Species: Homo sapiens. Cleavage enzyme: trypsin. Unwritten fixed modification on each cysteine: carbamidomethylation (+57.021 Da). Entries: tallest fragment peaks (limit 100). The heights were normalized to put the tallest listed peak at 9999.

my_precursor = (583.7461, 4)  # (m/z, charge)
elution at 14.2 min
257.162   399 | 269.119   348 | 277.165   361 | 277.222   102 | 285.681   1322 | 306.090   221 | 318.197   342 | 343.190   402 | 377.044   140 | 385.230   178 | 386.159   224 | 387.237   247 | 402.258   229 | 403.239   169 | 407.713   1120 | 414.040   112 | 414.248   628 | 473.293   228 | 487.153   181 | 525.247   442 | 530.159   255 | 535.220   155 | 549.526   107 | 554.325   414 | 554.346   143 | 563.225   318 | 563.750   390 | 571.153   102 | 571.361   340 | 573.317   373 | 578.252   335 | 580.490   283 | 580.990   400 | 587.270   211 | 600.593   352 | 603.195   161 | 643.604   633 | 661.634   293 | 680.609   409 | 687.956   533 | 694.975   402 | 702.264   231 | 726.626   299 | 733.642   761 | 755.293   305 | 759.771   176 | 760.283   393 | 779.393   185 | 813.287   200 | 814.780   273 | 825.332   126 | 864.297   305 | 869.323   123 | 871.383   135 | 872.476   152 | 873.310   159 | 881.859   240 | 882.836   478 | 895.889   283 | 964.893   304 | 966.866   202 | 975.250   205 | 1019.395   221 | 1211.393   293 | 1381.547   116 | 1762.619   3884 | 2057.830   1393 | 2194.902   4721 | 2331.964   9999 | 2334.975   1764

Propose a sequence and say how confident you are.
HHEMPREY(+79.97)NEDEDPAARR
Confidence: high
Other candidates: none

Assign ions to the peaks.
y5-NH3^2+ (277.165); y5^2+ (285.681); y6^2+ (343.190); y3-NH3 (385.230); b3-H2O (386.159); y3 (402.258); y7^2+ (407.713); y4 (473.293); y10-NH3^2+ (578.252); y15^3+ (643.604); b10^2+ (702.264); b11^2+ (759.771); int PREY(+79.97)NE (869.323); b13-NH3^2+ (873.310); y15^2+ (964.893); b13 (1762.619); y16 (2057.830); y17 (2194.902); parent (2331.964)

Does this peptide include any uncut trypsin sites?
It contains 2, located after R6 and R17.

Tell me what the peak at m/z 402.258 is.
The signal at m/z 402.258 corresponds to y3, namely the last 3 residues (ARR), charge 1+.

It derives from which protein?
Protein Red (IK, Q13123), residues 57 to 74.